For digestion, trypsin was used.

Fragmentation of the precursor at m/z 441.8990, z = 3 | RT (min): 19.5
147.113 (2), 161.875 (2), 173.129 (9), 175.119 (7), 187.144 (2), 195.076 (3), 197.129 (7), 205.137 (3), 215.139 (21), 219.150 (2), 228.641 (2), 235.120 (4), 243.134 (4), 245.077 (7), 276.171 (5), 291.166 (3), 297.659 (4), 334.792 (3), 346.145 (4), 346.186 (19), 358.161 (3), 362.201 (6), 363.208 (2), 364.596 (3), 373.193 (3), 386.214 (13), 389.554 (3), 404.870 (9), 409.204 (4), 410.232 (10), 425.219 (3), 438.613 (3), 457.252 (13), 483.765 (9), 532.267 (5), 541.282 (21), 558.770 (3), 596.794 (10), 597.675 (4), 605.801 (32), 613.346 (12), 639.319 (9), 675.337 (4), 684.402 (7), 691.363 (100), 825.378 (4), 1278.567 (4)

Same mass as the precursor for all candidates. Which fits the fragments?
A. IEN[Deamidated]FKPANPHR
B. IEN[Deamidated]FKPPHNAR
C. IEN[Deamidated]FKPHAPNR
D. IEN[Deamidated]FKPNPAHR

IEN[Deamidated]FKPHAPNR (C). Matches among the b and y ions: 10 for A, 10 for B, 12 for C and 10 for D.

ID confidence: almost certain, 99%
What each peak is: y1 at 175.119, a2 at 215.139, int. PH at 235.120, b2 at 243.134, int. EN[Deamidated] at 245.077, int. FK at 276.171, y5(2+) at 297.659, y6(2+) at 346.186, b3 at 358.161, y3 at 386.214, y7(2+) at 410.232, b7-H2O(2+) at 425.219, y4 at 457.252, y8(2+) at 483.765, y9(2+) at 541.282, y10-H2O(2+) at 596.794, y10(2+) at 605.801, y6 at 691.363